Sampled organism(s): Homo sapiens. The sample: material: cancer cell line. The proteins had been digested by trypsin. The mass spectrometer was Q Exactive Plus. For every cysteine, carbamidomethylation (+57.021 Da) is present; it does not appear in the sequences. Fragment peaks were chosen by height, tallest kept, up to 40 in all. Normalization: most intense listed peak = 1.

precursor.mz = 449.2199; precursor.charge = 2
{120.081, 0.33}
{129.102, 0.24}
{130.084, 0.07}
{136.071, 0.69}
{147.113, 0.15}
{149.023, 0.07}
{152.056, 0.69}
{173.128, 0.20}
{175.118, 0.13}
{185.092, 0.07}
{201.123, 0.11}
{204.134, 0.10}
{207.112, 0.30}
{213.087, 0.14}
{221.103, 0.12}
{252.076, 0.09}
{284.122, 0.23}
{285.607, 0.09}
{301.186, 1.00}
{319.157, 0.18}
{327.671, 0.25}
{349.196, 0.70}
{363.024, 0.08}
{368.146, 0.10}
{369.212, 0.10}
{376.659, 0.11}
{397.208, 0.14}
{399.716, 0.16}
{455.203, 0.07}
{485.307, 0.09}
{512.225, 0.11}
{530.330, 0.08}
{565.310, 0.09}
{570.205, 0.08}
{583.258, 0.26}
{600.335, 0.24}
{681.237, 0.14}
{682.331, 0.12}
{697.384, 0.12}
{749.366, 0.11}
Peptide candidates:
1) KWAGS(+79.97)LR (confidence 70%)
2) another sequence or form (confidence 30%)
Interpreted peaks: 583.26 y5 | 175.12 y1 | 512.23 y4 | 376.66 y6-NH3 2+ | 455.20 y3